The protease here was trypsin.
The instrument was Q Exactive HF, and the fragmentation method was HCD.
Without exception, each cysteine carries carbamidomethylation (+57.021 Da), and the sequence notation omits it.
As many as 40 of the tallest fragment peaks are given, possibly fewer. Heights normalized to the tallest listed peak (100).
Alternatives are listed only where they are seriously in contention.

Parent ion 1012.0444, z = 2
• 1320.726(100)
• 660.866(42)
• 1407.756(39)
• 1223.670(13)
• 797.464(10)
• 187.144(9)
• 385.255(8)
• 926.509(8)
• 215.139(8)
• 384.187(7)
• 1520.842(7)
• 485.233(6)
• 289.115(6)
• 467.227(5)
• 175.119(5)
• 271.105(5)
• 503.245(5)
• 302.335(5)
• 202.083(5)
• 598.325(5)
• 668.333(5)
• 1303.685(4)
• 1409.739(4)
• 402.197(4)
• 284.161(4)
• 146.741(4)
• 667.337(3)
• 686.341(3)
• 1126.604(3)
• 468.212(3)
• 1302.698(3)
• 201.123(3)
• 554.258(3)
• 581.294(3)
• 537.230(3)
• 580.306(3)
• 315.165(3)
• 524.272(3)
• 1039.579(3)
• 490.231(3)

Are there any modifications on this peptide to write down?
No, nothing to report.

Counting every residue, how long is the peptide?
Number of residues: 19.

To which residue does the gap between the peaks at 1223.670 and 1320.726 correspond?
Delta = 97.056; match: proline (P) (residue mass 97.053).

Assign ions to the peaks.
y_1 (175.119), a_2 (187.144), internal IS (201.123), internal SN (202.083), b_2 (215.139), internal SNS-H2O (271.105), b_3-H2O (284.161), internal SNS (289.115), internal ISN (315.165), y_3 (385.255), internal ISNS (402.197), b_5-H2O (485.233), b_5 (503.245), internal PPSLE (524.272), internal PPSLEG (581.294), y_12++ (660.866), y_7 (797.464), y_8 (926.509), y_9 (1039.579), y_11 (1223.670), y_12 (1320.726), y_13 (1407.756), y_14 (1520.842)

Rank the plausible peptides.
TISNSLSPPSLEGLNQPIR (confidence 0.99)

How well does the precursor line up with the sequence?
theoretical_mz=1012.0446; error=-0.2 ppm.

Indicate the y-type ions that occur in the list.
y1, y3, y7, y8, y9, y11, y12, y13 and y14.

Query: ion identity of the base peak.
The peak at m/z 1320.726 is assigned to y_12, which represents the last 12 residues (PPSLEGLNQPIR), charge 1+.